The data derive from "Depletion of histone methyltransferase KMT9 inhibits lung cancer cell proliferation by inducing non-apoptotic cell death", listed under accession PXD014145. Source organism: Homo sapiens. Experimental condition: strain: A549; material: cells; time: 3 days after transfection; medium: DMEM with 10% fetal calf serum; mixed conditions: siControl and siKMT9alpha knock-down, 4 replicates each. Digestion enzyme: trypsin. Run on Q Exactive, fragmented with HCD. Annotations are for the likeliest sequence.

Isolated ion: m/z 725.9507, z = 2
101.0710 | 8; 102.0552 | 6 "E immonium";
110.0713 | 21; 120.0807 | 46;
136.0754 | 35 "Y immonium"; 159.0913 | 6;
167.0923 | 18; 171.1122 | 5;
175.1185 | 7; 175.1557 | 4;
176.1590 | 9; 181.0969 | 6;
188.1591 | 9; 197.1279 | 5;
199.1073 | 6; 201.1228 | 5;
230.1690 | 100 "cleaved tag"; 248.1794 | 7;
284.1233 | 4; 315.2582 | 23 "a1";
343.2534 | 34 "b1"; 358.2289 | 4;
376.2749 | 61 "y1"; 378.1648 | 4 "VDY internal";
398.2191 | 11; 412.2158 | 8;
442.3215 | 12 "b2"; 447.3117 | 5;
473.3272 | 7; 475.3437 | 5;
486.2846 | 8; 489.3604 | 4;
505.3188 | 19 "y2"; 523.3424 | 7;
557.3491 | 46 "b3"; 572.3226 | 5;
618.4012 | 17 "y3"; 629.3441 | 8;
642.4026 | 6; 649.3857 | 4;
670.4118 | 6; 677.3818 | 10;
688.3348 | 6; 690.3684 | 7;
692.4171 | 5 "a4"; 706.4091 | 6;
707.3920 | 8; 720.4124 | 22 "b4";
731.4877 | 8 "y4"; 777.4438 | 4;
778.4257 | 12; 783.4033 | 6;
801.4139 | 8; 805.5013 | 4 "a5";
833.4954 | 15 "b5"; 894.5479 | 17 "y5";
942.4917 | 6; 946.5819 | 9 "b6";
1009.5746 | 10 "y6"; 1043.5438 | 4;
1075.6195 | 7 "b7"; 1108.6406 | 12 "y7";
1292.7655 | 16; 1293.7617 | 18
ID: (+229.16)-LVDYILEK(+229.16)
Confidence: 0.65
Other contenders: (+229.16)-IVDYLLEK(+229.16), 0.35